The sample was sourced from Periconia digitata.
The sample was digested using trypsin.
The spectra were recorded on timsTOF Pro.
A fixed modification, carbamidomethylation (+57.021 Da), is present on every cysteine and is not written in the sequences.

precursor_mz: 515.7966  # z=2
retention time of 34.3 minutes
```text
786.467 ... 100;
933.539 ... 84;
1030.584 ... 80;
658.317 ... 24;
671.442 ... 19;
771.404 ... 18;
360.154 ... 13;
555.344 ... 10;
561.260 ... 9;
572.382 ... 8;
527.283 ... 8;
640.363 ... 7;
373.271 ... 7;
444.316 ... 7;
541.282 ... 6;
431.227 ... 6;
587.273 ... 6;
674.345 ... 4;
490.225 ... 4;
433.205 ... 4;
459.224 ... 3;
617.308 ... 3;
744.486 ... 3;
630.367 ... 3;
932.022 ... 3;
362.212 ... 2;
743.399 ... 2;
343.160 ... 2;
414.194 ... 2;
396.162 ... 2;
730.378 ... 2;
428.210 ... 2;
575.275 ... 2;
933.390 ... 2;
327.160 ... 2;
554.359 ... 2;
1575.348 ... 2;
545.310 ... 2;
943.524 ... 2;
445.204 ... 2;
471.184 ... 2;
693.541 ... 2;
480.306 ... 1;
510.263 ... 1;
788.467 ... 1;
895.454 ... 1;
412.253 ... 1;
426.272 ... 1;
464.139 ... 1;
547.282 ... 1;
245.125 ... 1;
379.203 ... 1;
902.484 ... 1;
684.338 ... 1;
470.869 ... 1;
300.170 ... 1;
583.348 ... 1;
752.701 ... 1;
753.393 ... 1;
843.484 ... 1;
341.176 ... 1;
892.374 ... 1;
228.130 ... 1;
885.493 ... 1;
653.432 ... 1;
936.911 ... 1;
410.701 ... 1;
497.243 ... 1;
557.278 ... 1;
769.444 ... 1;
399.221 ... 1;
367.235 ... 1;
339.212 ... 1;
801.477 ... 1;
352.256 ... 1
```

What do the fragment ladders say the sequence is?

Precursor (2+) at m/z 515.7966: neutral mass 1029.579 Da.

y fragments, read from the C-terminus, starting with one water and one proton (19.018):
y? 444.316: +425.298 = a gap that this step does not resolve
y? 572.382: +128.066 = Q
y? 671.442: +99.060 = V
y? 786.467: +115.025 = D
y? 933.539: +147.072 = F
Step from the last y ion to MH+: 97.05 = P

b series, N-terminal residue first, counted from a proton (1.007):
b2 245.125: +244.118 = a gap consistent with F + P, or L/I + M
b3 360.154: +115.029 = D
b4 459.224: +99.070 = V
b5 587.273: +128.049 = Q
b6 658.317: +71.044 = A
b7 771.404: +113.087 = L/I
Difference between MH+ less water and the last b ion: 241.17 = a gap consistent with K + L/I

Reading, N- to C-terminus: PFDVQAL[241.17] (unresolved stretches are given as masses). L is written for L/I.

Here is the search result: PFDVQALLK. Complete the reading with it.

- LK: calculated 241.179, observed 241.17
Whole peptide: calculated 1029.586 Da, measured 1029.579.

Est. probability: 99%
Labelled peaks:
- b2, 245.125
- int(DVQ), 343.160
- b3, 360.154
- int(VQAL), 412.253
- int(DVQA), 414.194
- int(QALL), 426.272
- a4, 431.227
- y4, 444.316
- b4, 459.224
- int(FDVQ), 490.225
- y5-NH3, 555.344
- y5, 572.382
- b5, 587.273
- b6, 658.317
- y6, 671.442
- b7-H2O, 753.393
- y7-NH3, 769.444
- b7, 771.404
- y7, 786.467
- y8, 933.539
- prec, 1030.584